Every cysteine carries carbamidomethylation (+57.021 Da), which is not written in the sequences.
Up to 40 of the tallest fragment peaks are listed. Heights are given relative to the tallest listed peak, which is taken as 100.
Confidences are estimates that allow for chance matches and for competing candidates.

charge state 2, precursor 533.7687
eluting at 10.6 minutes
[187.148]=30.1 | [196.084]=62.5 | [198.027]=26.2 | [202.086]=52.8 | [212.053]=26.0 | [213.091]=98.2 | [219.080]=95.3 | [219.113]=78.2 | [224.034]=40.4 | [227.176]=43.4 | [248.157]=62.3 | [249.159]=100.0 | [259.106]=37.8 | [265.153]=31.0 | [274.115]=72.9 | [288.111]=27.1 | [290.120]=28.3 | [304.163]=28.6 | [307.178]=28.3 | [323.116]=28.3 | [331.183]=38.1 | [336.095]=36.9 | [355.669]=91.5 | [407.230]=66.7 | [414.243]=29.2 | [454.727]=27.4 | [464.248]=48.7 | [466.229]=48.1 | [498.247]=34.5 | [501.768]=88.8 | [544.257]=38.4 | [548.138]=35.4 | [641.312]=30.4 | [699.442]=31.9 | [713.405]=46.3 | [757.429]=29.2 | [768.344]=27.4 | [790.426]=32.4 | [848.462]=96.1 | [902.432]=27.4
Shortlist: {"AM(ox)AAELGPYK": "98%"}
PTMs: oxidation on M2 | Molecular formula: C47H75N11O15S | Theoretical neutral mass: 1065.5165 Da | Share of listed intensity explained: 24% | Bonds covered: 5 of 9 | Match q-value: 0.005 | Residues whose order the peaks leave open: A4-L6, P8-K10
Assignments: 407.230: y3 +PYK; 464.248: y4 +G; 848.462: y8; 498.247: y9^2 +M(ox); 219.080: b2 +AM(ox); 290.120: b3 +A; 501.768: p-CH4SO^2

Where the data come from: For digestion, trypsin was used.